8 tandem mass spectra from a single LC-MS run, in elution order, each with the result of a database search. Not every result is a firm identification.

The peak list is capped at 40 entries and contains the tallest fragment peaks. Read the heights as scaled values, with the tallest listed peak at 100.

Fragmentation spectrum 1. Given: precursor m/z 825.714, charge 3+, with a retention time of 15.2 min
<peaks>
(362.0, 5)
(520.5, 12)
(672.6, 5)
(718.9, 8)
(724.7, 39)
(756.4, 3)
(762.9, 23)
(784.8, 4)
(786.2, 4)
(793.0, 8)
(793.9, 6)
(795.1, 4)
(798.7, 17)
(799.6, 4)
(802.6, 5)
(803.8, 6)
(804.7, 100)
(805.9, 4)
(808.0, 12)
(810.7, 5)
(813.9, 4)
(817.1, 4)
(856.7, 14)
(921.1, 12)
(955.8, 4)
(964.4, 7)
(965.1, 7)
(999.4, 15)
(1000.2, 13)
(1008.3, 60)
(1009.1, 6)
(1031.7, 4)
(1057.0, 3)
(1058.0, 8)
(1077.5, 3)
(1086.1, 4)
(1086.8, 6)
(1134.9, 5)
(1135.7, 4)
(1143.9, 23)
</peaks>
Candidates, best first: {"[+42.0106]-M[+15.9949]DGVSSEANEENDNIERPVRR": 0.90}
Modifications: acetylation on the N-terminus and oxidation on M1
Elemental formula: C97H159N33O41S
Calculated monoisotopic mass: 2474.1092 Da
Intensity explained: 46%
Species: Homo sapiens
Assignments:
1008.3,y17++
724.7,y19+++
762.9,y20+++
1143.9,y20++
999.4,y17-H2O++ or y17-NH3++
856.7,y14++
520.5,y8++
921.1,y15++
718.9,b13++
964.4,y16++
362.0,b3+
1086.1,y19++

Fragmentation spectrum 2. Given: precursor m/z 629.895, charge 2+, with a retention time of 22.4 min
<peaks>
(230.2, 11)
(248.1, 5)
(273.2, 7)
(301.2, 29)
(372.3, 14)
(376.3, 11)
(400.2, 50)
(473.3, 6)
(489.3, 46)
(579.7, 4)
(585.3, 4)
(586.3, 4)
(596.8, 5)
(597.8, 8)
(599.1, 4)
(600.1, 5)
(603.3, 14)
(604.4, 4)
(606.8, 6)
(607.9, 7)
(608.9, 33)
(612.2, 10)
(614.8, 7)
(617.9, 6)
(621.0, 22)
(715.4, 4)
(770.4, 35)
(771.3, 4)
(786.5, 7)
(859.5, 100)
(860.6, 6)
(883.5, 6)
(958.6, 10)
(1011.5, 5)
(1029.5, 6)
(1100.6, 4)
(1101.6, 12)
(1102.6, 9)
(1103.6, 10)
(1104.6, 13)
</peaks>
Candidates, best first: {"[+229.1629]-AVPGTDLK[+229.1629]": 0.75}
Assignments:
859.5,y6+
400.2,b2+
489.3,y2+
770.4,b6+
301.2,b1+
621.0,precursor-H2O++
372.3,a2+
376.3,y1+
958.6,y7+
273.2,a1+
883.5,b7+
860.6,y6+ iso1
604.4,y3+
771.3,b6+ iso1

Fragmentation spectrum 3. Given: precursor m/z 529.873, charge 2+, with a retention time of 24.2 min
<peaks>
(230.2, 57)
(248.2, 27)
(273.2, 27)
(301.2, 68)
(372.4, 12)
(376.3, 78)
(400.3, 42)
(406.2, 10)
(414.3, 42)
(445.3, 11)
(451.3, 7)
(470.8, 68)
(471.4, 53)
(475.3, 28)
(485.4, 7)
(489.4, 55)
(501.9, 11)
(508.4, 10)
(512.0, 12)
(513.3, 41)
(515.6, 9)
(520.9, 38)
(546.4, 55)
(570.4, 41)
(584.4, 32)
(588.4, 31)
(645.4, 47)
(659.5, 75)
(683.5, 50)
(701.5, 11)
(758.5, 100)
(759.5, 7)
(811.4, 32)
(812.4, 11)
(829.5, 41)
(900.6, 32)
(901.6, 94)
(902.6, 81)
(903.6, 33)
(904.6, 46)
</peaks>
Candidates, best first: none found

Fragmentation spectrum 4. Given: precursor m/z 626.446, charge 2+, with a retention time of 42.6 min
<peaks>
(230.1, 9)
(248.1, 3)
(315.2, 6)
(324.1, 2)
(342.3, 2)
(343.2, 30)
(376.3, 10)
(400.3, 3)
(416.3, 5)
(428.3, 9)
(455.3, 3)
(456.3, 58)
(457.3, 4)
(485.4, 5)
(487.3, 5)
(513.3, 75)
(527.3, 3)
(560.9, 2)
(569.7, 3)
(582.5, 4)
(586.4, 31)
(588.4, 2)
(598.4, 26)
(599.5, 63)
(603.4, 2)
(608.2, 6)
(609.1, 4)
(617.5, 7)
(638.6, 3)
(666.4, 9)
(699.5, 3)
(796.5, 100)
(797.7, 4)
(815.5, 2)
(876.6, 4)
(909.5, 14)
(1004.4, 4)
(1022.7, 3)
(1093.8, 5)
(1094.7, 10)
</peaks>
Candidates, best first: {"[+229.1629]-LIIPPIK[+229.1629]": 0.35, "[+229.1629]-LILPPIK[+229.1629]": 0.35}
The I/L forms fit the peaks equally well.
Assignments for the leading candidate:
796.5,y5+
456.3,b2+
586.4,y3+
343.2,b1+
909.5,y6+
376.3,y1+
428.3,a2+
666.4,b4+ or y4-NH3+
617.5,precursor-H2O++
315.2,a1+
797.7,y5+ iso1
876.6,b6+
457.3,b2+ iso1
455.3,y6++
342.3,y4++

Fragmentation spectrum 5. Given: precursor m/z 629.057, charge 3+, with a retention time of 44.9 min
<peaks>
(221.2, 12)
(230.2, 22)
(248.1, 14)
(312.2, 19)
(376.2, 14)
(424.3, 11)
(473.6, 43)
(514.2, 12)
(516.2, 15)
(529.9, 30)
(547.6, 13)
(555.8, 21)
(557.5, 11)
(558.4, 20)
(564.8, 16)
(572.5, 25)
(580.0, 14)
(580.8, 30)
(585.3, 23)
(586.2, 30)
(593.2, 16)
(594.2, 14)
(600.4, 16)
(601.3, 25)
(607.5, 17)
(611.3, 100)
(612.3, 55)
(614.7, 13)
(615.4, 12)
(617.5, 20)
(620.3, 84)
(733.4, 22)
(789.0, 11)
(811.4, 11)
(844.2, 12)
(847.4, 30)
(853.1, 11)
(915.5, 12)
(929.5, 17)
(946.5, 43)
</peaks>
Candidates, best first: unknown

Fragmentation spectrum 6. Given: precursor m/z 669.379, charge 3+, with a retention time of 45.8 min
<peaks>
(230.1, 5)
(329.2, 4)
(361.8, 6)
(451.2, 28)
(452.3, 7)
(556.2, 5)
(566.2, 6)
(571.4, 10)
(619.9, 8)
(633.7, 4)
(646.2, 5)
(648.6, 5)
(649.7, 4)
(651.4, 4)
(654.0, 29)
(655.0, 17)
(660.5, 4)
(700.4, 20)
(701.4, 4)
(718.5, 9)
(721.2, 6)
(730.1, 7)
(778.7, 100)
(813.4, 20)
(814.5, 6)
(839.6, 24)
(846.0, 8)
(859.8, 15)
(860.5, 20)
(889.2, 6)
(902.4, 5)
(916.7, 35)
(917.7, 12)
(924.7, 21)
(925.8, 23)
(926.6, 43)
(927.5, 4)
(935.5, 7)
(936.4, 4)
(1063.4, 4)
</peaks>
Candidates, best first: {"[+229.1629]-VIEELLQTERDYIR": 0.99}
Modifications: a TMT 6/10/11-plex tag on the N-terminus
Elemental formula: C86[13C]4H149N22[15N]O28
Calculated monoisotopic mass: 2005.1047 Da
Intensity explained: 69%
Species: Homo sapiens
Assignments:
778.7,b11++
926.6,b6+
916.7,b13++
654.0,y10++
451.2,y3+
839.6,y13++
700.4,b4+
813.4,b5+
860.5,b12++
571.4,b3+
718.5,y11++
935.5,y7-NH3+
452.3,y3+ iso1
361.8,y5++
566.2,y4+
814.5,b5+ iso1
701.4,b4+ iso1
329.2,b1+
936.4,y7-NH3+ iso1
927.5,b6+ iso1

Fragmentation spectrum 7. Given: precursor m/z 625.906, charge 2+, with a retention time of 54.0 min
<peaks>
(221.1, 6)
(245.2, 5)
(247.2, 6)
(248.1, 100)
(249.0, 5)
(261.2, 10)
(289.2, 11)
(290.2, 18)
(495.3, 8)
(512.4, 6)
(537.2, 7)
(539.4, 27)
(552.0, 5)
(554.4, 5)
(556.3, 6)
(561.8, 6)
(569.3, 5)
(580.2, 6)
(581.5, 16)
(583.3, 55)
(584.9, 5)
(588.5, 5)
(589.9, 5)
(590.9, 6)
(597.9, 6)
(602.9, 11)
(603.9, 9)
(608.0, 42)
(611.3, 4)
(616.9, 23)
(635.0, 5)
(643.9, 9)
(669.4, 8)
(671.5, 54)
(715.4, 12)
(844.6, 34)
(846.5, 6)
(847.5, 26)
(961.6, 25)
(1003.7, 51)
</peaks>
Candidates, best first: no peptide assigned

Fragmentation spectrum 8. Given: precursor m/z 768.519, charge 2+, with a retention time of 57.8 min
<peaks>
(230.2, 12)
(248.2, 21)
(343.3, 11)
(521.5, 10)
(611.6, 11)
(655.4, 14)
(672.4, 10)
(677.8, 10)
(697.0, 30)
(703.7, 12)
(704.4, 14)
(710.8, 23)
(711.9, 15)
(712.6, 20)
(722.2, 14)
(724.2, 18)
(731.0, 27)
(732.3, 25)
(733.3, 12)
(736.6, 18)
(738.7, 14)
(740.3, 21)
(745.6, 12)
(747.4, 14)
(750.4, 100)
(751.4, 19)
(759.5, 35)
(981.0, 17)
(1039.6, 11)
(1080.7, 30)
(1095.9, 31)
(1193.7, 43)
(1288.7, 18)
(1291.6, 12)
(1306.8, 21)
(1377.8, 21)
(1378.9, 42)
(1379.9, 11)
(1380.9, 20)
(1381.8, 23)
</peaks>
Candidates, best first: unassigned

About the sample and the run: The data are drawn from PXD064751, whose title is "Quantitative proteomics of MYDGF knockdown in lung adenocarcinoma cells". The sample was obtained from Homo sapiens. Protease for the digest: trypsin. Instrument: Orbitrap Fusion Lumos (fragmentation by CID). Low-resolution MS/MS; allow 0.5 m/z on fragment masses.